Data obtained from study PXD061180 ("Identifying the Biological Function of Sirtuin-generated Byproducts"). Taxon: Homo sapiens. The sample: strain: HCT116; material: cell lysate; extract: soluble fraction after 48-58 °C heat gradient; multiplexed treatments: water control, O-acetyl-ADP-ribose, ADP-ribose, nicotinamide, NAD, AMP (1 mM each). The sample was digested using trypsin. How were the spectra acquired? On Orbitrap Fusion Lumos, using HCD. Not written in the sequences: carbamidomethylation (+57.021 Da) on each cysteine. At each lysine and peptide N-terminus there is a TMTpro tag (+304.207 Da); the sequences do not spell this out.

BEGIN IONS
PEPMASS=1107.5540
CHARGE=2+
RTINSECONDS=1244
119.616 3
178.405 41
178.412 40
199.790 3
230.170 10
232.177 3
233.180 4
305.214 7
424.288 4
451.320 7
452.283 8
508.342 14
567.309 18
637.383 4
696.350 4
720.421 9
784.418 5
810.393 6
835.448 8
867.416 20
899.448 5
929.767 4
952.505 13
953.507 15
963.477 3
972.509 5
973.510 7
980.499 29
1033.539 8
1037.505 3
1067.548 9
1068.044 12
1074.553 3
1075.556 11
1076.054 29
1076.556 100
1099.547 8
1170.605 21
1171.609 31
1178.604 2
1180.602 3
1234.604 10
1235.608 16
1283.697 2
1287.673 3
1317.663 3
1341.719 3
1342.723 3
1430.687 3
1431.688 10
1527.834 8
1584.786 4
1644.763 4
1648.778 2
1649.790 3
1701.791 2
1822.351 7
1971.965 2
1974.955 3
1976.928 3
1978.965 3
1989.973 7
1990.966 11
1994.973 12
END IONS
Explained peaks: 451.320: y1 +K | 508.342: y2 +G | 637.383: y3 +E | 784.418: y4 +M(+15.99) | 899.448: y5 +D | 1234.604: y8 +PTH | 452.283: b1 +F | 567.309: b2 +D | 696.350: b3 +E | 810.393: b4 +N | 867.416: b5 +G | 980.499: b6 +L | 1178.604: b8 +PT | 1430.687: b10 +HD | 720.421: y4-CH4SO | 835.448: y5-CH4SO | 972.509: y6-CH4SO | 1170.605: y8-CH4SO | 1283.697: y9-CH4SO | 963.477: b6-NH3 | 424.288: a1 | 952.505: a6 | 1075.556: prec-CH4SO 2+ | 305.214: tag ion | 953.507: a6 isotope | 1171.609: y8-CH4SO isotope
Proposed sequence: FDENGLPTHDM(+15.99)EGK 99%
Chemical formula: C83[13C]14H150N20[15N]4O32S; Calculated mass: 2213.0920 Da; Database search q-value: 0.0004; Taxon: Homo sapiens; Neutral mass: 2213.093 Da; Residues whose order the peaks leave open: P7-T8